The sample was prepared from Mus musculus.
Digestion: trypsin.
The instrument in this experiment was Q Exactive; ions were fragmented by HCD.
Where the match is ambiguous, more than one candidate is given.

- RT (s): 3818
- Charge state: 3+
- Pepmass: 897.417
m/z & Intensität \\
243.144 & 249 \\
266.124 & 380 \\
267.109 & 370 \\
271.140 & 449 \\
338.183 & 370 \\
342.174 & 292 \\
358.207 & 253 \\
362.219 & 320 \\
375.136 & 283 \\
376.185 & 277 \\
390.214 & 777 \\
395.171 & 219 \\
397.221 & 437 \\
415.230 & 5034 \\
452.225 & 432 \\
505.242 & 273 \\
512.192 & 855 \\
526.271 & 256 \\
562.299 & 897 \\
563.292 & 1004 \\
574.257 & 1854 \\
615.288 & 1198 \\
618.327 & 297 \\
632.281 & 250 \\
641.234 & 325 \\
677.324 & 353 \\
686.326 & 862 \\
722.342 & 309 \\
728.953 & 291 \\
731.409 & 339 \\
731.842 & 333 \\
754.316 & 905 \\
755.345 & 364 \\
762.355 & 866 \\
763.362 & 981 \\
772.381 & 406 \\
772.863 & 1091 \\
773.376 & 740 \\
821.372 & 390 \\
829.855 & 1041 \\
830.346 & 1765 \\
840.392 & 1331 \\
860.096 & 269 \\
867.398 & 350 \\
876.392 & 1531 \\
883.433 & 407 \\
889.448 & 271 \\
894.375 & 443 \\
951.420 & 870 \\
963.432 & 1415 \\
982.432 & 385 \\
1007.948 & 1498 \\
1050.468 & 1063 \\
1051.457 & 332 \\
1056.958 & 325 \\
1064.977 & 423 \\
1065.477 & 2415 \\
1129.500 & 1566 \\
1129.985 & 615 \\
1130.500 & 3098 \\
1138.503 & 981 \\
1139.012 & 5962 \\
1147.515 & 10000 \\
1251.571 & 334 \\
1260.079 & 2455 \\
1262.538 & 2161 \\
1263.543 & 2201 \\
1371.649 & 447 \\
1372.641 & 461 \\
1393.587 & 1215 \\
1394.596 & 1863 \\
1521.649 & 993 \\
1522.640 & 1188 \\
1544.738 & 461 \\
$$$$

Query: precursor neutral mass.
Result 2689.229 Da; calc: (m/z − 1.00728) × 3.

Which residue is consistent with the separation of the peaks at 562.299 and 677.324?
The spacing of 115.025 matches aspartate (D), whose residue mass is 115.027.

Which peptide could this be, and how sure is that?
TAK[GG]FDILEHQMDPSSNFYNYR (near certain, 99%)

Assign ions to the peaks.
- 266.124: int. HQ
- 267.109: int. EH
- 338.183: y2
- 362.219: int. K[GG]F-CO
- 375.136: int. QMD
- 376.185: int. FDI
- 390.214: int. K[GG]F
- 397.221: b3-H2O
- 415.230: b3
- 452.225: y3
- 505.242: int. K[GG]FD
- 512.192: int. HQMD
- 562.299: b4
- 574.257: y9++
- 615.288: y4
- 618.327: int. K[GG]FDI
- 677.324: b5
- 762.355: y5
- 763.362: b12-H2O++
- 773.376: b6-NH3
- 829.855: y13++
- 876.392: y6
- 894.375: y14++
- 963.432: y7
- 1050.468: y8
- 1064.977: y17++
- 1129.500: y9-H2O
- 1129.985: y18-NH3++
- 1130.500: y9-NH3
- 1138.503: y18++
- 1147.515: y9
- 1262.538: y10
- 1263.543: y10 isotope
- 1393.587: y11
- 1394.596: y11 isotope
- 1521.649: y12
- 1522.640: y12 isotope

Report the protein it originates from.
Ras-GEF domain-containing family member 1B (Rasgef1b, Q8JZL7), residues 329 to 349.

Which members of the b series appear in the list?
b3, b4 and b5.